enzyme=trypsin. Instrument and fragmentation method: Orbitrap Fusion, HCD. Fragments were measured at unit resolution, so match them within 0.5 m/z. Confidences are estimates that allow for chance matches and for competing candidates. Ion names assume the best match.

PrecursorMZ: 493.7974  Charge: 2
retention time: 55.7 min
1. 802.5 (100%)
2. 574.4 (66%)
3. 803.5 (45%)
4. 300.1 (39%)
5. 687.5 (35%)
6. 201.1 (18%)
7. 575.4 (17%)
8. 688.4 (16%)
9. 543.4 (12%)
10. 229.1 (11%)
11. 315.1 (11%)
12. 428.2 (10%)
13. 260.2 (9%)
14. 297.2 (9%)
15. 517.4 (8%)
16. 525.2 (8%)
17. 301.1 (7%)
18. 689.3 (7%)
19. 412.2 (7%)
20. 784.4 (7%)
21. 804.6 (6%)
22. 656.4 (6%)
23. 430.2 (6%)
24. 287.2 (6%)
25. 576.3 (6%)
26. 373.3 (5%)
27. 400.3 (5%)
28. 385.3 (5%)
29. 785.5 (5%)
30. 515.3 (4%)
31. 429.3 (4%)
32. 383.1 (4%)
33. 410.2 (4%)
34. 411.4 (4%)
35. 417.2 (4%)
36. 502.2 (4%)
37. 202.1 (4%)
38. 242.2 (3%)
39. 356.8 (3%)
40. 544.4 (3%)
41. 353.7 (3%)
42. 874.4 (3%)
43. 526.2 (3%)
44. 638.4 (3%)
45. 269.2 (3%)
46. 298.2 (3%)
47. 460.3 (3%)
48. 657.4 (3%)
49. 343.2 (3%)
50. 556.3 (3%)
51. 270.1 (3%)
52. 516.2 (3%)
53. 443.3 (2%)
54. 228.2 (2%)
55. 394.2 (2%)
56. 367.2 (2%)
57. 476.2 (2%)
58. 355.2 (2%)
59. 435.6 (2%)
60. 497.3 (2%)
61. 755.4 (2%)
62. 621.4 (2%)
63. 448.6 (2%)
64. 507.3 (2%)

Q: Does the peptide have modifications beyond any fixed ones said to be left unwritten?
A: None to report.

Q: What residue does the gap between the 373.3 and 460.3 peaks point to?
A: They sit 87.0 apart, and that matches serine (S) (residue mass 87.0).

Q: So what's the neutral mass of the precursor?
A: The value is 985.580 Da, the product of (m/z − 1.00728) and 2.

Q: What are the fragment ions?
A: 242.2 y(2)-H2O; 260.2 y(2); 300.1 b(3); 373.3 y(3); 385.3 a(4); 443.3 y(4)-NH3; 460.3 y(4); 517.4 y(5); 574.4 y(6); 575.4 y(6) M+1; 687.5 y(7); 688.4 y(7) M+1; 802.5 y(8); 803.5 y(8) M+1

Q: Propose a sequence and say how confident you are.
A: ALDIGGSLIK
Est. probability: 0.99

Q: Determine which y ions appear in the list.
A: y2, y3, y4, y5, y6, y7 and y8.

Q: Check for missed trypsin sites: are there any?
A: None.

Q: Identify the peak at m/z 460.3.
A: Assignment for m/z 460.3: y(4), i.e. the last 4 residues (SLIK), charge 1+.

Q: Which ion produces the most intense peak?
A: m/z 802.5 is assigned as y(8), that is, the last 8 residues (DIGGSLIK), charge 1+.